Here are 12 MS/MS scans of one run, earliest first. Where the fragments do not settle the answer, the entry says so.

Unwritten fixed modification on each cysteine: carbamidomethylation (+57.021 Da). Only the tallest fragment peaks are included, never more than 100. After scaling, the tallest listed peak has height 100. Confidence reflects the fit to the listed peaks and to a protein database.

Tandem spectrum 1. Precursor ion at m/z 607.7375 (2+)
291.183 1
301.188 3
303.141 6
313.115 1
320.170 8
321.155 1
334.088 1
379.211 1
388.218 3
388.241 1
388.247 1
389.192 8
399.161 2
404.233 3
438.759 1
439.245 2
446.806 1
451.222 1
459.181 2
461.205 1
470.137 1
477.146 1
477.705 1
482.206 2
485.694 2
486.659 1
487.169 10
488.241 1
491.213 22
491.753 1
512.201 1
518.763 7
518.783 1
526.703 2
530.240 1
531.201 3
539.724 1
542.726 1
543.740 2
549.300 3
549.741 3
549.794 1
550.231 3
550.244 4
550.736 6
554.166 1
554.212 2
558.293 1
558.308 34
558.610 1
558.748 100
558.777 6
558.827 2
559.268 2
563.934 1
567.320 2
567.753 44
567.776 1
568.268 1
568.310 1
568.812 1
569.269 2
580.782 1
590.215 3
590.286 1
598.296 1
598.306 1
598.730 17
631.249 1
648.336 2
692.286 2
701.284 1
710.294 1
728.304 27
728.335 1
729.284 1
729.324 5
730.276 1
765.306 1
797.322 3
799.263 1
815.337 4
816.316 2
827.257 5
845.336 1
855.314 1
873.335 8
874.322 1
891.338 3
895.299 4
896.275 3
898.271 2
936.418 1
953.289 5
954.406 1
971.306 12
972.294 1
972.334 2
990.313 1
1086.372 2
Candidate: YRS(+79.97)PY(+79.97)SGPK (confidence 99%)
Explained intensity: 51% | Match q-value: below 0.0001 | Species: Homo sapiens | Measured neutral mass: 1213.460 Da
What each peak is:
301.188: y3
303.141: b2-NH3
320.170: b2
388.218: y4
389.192: b3-H3PO4
399.161: y7-H3PO4(2+)
459.181: a3
470.137: b3-NH3
477.146: b7-H2O(2+)
485.694: b8-H3PO4(2+)
487.169: b3
558.748: precursor-H3PO4(2+)
598.730: precursor-H2O(2+)
631.249: y5
710.294: y6-H2O
728.304: y6
729.284: b5-H3PO4
797.322: y7-H3PO4
799.263: a5
816.316: b6-H3PO4
827.257: b5
873.335: b7-H3PO4
895.299: y7
896.275: b6-H2O
953.289: b7-H2O
971.306: b7

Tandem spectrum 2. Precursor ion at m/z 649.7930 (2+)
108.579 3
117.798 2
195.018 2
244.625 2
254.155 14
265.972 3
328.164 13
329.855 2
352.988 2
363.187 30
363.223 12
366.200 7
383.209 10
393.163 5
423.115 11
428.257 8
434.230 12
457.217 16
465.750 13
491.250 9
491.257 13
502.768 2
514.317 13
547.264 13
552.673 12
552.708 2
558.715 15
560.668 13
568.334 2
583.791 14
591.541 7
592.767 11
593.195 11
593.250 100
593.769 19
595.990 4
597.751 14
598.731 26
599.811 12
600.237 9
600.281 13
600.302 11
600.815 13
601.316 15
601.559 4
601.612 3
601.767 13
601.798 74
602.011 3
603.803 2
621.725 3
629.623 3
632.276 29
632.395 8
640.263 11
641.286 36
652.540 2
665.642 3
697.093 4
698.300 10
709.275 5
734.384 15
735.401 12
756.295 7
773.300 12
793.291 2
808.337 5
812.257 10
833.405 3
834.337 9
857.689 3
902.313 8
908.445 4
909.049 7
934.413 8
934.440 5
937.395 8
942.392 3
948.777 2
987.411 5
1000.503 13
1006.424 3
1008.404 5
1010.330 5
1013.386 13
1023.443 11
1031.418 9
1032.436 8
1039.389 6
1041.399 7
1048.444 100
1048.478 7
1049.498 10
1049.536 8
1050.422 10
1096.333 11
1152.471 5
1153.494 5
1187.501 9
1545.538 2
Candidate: LHNTY(+79.97)VGASEK (confidence 95%)
Explained intensity: 32% | Species: Homo sapiens | Measured neutral mass: 1297.571 Da
What each peak is:
363.187: y3
434.230: y4
491.250: y5
593.250: y10(2+)
600.815: precursor-H3PO4(2+)
601.316: precursor-H3PO4(2+)+i
641.286: precursor-NH3(2+)
709.275: b5
808.337: b6
934.413: y8
1006.424: b9-NH3
1023.443: b9
1031.418: y9-NH3
1048.444: y9
1152.471: b10

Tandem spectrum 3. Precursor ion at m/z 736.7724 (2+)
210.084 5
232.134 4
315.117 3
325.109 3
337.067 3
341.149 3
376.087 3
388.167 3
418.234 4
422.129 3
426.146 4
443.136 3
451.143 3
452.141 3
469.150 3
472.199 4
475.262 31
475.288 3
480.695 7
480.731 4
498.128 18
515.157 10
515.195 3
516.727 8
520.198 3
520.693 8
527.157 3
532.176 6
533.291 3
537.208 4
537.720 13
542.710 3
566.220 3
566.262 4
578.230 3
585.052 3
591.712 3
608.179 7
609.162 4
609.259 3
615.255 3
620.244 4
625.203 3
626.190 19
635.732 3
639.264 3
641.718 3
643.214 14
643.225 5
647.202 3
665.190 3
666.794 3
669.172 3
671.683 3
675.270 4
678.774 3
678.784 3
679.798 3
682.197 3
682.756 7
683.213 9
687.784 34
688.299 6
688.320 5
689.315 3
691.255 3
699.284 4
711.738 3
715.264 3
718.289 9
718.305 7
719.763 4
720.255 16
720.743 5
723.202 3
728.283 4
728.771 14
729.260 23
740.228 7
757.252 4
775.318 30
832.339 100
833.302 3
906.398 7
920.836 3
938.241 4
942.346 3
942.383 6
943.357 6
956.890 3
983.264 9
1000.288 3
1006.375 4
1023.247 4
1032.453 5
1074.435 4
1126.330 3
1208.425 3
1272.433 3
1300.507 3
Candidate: no peptide assigned
Measured neutral mass: 1471.530 Da

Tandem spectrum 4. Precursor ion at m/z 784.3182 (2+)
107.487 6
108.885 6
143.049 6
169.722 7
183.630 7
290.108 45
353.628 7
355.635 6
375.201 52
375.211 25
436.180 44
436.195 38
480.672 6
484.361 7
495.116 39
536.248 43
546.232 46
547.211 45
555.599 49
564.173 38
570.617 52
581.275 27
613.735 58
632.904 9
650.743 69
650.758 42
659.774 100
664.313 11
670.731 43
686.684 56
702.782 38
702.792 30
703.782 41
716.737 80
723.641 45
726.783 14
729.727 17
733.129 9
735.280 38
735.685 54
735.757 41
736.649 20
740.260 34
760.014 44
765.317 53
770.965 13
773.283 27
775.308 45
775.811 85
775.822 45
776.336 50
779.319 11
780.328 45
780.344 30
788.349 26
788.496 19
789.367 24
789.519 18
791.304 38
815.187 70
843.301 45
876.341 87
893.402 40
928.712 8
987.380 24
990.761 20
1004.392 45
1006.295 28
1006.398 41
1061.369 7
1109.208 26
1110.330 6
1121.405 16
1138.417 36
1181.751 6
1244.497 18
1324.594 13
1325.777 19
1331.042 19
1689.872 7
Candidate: unassigned
Measured neutral mass: 1566.622 Da

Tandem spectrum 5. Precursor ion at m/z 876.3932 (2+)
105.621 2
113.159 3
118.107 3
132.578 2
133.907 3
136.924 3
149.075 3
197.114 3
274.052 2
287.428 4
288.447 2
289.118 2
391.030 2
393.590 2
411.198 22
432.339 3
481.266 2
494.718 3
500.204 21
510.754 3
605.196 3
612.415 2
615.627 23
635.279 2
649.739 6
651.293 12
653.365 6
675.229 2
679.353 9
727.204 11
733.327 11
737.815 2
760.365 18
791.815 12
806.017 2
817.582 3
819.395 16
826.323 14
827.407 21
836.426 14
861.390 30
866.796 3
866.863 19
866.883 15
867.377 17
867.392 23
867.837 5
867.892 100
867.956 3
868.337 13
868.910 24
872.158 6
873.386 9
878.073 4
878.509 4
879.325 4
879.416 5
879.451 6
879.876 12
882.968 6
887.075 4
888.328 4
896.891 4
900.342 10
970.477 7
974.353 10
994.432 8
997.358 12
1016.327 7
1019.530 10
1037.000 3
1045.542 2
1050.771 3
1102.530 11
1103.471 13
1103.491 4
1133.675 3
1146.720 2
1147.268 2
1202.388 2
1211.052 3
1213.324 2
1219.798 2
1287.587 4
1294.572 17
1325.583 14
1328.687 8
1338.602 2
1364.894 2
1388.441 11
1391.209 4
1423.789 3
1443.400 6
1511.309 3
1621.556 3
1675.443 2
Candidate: RWDQTADQTPGAT(+79.97)PK (confidence 55%); or RWDQTADQT(+79.97)PGATPK (confidence 35%)
The fragments leave the site open.
Species: Homo sapiens | Measured neutral mass: 1750.772 Da
What each peak is under the best match:
653.365: y7-H3PO4
733.327: y7-H2O
827.407: precursor-H3PO4(2+)
861.390: y8-H2O
867.392: precursor-H2O(2+)
867.892: precursor-NH3(2+)
873.386: b7
994.432: y9
1294.572: y12

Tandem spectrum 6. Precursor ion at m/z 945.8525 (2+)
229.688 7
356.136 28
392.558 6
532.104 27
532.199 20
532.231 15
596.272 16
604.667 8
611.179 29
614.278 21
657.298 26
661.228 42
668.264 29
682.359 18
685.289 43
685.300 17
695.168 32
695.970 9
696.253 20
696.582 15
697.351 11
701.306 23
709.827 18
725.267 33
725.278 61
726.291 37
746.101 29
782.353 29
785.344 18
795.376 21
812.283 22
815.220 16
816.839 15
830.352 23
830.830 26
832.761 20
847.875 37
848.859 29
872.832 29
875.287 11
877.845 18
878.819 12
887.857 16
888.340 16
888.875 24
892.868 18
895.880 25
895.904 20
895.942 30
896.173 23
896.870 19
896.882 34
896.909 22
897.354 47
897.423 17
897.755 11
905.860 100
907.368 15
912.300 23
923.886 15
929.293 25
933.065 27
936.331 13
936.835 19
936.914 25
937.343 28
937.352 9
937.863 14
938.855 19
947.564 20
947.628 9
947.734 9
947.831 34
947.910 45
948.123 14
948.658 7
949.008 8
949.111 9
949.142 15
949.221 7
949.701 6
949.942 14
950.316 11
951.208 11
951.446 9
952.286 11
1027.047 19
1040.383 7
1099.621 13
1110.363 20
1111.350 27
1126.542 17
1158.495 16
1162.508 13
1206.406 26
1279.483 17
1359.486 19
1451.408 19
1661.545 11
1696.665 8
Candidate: YYDSRPGGYGY(+79.97)GY(+79.97)GR (confidence 45%); or YYDSRPGGY(+79.97)GYGY(+79.97)GR (confidence 40%)
The fragments leave the site open.
Species: Homo sapiens | Measured neutral mass: 1889.690 Da
What each peak is under the best match:
532.199: y4
657.298: a5
668.264: b5-NH3
685.289: b5
725.267: y12(2+)
782.353: b6
815.220: y6-NH3
896.870: precursor-H3PO4(2+)
936.835: precursor-H2O(2+)
937.343: precursor-NH3(2+)
1206.406: y10
1359.486: b11

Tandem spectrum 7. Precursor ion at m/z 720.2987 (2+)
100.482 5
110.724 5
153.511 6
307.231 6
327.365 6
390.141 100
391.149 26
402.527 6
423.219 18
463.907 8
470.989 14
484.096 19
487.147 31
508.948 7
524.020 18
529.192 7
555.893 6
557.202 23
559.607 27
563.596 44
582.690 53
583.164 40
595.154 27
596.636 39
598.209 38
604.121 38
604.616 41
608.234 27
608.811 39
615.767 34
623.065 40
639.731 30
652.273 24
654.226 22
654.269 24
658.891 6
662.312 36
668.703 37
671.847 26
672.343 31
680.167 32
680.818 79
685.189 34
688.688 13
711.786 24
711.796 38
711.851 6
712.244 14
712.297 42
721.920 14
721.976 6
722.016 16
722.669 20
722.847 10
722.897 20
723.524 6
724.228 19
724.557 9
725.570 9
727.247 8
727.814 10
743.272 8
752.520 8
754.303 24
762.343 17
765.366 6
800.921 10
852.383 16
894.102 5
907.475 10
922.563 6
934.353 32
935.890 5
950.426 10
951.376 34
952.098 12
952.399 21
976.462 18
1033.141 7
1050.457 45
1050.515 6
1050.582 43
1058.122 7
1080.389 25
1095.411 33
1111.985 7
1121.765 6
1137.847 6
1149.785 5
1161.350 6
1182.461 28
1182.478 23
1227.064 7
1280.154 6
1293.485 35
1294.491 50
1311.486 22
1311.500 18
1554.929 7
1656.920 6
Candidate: KESY(+79.97)SIYVY(+79.97)K (confidence 99%)
Explained intensity: 21% | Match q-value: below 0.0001 | Measured neutral mass: 1438.583 Da
What each peak is:
390.141: y2
652.273: y4
711.786: precursor-NH3(2+)
765.366: y5
852.383: y6
934.353: b7-NH3
951.376: b7
1050.457: b8
1095.411: y7
1182.461: y8
1293.485: b9
1294.491: y9-NH3
1311.500: y9

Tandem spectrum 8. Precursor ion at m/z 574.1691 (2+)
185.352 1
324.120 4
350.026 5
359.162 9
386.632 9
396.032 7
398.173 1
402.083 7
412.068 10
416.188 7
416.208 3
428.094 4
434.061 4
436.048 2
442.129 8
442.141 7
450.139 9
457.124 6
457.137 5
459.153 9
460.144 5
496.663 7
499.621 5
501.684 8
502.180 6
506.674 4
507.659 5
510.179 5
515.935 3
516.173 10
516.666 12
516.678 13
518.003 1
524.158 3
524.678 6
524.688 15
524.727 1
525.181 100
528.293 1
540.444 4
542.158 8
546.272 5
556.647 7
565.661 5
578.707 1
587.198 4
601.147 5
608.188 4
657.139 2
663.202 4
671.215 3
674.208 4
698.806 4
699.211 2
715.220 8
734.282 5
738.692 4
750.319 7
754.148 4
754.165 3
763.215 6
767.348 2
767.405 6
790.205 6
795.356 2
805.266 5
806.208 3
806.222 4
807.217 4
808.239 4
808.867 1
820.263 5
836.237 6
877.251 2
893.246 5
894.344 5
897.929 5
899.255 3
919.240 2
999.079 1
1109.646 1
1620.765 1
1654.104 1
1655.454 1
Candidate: unidentified
Measured neutral mass: 1146.324 Da

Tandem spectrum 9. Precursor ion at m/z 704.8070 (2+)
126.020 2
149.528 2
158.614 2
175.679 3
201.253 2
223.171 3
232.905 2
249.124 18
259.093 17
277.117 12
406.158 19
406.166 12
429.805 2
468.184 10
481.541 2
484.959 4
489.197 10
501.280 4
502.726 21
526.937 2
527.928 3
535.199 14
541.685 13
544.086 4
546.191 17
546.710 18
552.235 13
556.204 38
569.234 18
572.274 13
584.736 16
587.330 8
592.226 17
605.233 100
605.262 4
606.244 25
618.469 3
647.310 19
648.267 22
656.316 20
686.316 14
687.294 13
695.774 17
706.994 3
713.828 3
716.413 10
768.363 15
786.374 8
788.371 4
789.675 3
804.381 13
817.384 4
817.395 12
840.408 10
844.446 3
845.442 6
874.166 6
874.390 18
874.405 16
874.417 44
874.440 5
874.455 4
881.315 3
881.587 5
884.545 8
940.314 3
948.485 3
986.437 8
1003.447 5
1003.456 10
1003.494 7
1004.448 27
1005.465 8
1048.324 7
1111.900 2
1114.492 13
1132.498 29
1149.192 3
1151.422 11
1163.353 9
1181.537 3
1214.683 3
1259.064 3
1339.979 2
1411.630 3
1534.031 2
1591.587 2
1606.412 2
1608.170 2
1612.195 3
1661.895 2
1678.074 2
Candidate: EFEEGLVSQY(+79.97)K (confidence 98%)
Explained intensity: 30% | Species: Homo sapiens | Measured neutral mass: 1407.599 Da
What each peak is:
249.124: a2
277.117: b2
406.158: b3
535.199: b4
592.226: b5
605.233: y4
687.294: b6-H2O
786.374: b7-H2O
804.381: b7
817.384: y6
874.405: y7
986.437: y8-NH3
1003.447: y8
1114.492: y9-H2O
1132.498: y9

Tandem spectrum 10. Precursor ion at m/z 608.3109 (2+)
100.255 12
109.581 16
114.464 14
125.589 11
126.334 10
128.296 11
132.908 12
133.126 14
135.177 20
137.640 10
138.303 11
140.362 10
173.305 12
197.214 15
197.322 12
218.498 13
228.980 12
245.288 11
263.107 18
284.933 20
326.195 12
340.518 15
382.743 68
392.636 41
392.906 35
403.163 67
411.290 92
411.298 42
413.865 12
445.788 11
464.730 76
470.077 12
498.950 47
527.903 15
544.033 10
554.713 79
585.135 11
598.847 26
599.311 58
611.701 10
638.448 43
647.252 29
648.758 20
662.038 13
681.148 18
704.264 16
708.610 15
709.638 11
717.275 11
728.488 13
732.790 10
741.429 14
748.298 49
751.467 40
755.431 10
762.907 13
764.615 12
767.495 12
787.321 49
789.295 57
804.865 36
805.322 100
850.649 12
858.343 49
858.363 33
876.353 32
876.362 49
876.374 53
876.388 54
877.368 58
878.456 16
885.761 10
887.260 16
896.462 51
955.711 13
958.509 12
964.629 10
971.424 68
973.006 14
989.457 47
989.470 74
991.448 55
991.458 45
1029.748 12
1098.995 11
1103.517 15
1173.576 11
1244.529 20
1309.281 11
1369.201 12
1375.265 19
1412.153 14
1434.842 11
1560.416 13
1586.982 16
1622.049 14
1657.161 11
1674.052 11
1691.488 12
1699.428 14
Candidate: LIIAGTSAY(+79.97)AR (confidence 98%)
Explained intensity: 23% | Species: Homo sapiens | Measured neutral mass: 1214.607 Da
What each peak is:
403.163: y7(2+)
411.298: b4
599.311: precursor-H2O(2+)
647.252: y5
748.298: y6
787.321: y7-H2O
805.322: y7
858.343: y8-H2O
876.362: y8
971.424: y9-H2O
989.457: y9

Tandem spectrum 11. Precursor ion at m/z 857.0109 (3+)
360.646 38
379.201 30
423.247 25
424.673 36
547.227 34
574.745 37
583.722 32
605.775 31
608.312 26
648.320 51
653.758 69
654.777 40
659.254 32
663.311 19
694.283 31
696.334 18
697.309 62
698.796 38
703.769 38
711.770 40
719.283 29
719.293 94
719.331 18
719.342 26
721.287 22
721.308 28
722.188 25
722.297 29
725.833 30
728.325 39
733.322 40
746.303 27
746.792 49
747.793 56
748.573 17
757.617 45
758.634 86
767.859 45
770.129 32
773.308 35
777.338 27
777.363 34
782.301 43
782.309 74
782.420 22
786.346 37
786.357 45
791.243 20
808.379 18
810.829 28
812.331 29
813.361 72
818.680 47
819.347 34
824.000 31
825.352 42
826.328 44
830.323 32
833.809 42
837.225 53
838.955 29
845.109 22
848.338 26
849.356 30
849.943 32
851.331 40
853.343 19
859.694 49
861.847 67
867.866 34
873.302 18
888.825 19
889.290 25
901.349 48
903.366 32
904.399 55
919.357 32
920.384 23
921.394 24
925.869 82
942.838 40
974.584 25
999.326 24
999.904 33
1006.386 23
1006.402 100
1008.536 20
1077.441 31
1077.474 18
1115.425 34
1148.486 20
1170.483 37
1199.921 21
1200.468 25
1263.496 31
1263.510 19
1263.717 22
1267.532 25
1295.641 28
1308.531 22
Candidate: TATCHS(+79.97)SSSPPIDAASAEPY(+79.97)GFR (confidence 25%); or TATCHSS(+79.97)SSPPIDAASAEPY(+79.97)GFR (confidence 20%); or T(+79.97)ATCHSSSSPPIDAASAEPY(+79.97)GFR (confidence 15%); or TATCHSSSS(+79.97)PPIDAASAEPY(+79.97)GFR (confidence 10%)
The fragments leave the site open.
Measured neutral mass: 2568.011 Da
What each peak is under the best match:
424.673: y6(2+)
574.745: y10(2+)
653.758: b12(2+)
719.293: y5
728.325: y13-H2O(2+)
733.322: b15-H3PO4(2+)
746.792: b14(2+)
773.308: b15-H2O(2+)
777.338: y14-NH3(2+)
782.309: b15(2+)
830.323: y6-H2O
848.338: y6
851.331: precursor-NH3(3+)
901.349: b9-H3PO4
925.869: b18(2+)
999.326: b9
999.904: y18(2+)
1006.402: y8
1077.441: y9
1115.425: b21-H2O(2+)
1148.486: y10
1263.510: y11

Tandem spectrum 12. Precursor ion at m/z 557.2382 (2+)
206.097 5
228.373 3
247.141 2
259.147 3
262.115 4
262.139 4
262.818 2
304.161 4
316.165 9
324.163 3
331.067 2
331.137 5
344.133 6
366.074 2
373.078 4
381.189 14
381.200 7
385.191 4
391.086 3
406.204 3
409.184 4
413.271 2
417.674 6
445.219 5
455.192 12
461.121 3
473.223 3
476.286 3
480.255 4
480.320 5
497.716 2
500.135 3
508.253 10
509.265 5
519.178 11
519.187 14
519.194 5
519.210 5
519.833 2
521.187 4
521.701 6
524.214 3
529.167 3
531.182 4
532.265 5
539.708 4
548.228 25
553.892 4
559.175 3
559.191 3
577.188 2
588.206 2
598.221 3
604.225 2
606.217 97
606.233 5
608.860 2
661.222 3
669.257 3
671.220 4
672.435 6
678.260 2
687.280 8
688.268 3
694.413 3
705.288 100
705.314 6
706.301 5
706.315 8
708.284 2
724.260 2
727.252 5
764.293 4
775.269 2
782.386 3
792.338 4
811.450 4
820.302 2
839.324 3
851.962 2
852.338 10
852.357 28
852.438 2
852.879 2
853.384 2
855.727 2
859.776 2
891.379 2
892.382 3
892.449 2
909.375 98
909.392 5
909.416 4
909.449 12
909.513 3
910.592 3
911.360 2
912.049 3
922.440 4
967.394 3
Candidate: GFGFVSY(+79.97)EK (confidence 99%)
Explained intensity: 58% | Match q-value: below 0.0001 | Species: Homo sapiens | Measured neutral mass: 1112.462 Da
What each peak is:
262.115: b3
331.067: internal-SY(+79.97)
373.078: internal-Y(+79.97)E
381.189: a4
409.184: b4
417.674: y6-H2O(2+)
455.192: y7(2+)
508.253: b5
519.187: y3
548.228: precursor-H2O(2+)
588.206: y4-H2O
606.217: y4
687.280: y5-H2O
688.268: y5-NH3
705.288: y5
820.302: b7-H2O
852.357: y6
891.379: y7-H2O
909.375: y7

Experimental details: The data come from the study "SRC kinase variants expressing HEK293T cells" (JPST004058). Sample species: Homo sapiens. Enzymatic digestion was performed using trypsin.